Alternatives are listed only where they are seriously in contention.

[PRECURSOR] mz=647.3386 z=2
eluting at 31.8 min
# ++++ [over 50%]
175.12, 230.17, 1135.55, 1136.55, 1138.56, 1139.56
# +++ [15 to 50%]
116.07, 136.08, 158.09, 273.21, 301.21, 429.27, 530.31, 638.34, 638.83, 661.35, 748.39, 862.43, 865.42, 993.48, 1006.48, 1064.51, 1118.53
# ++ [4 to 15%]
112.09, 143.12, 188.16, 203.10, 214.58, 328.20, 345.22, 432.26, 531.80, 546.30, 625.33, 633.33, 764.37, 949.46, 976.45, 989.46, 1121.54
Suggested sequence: (+229.16)-AQTMSNSGIR (0.99)
Modifications: a TMT 6/10/11-plex tag on the N-terminus; Molecular formula: C49[13C]4H93N16[15N]O18S; Bonds covered: 9 of 9; Protein match: Aminoacyl tRNA synthetase complex interacting multifunctional protein 1 (AIMP1, F7B5V4); Organism: Equus caballus; Observed mass: 1292.663 Da
Ions assigned: 175.12 -> y1; 345.22 -> y3; 432.26 -> y4; 546.30 -> y5; 633.33 -> y6; 764.37 -> y7; 865.42 -> y8; 993.48 -> y9; 301.21 -> b1; 429.27 -> b2; 530.31 -> b3; 661.35 -> b4; 748.39 -> b5; 862.43 -> b6; 949.46 -> b7; 1006.48 -> b8; 158.09 -> y1-17; 328.20 -> y3-17; 976.45 -> y9-17; 989.46 -> b8-17; 273.21 -> a1; 638.34 -> parent-18^2; 638.83 -> parent-17^2; 112.09 -> R-17 immonium; 230.17 -> whole tag

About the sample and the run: The analysed material came from Equus caballus. Recorded for this sample: strain: Warmblood; material: gluteus medius muscle; mixed groups: myofibrillar myopathy and control horses in one TMT10 set; extract: RIPA buffer protein extract, tryptic peptides. The protease here was trypsin. Instrument for these spectra: Q Exactive HF.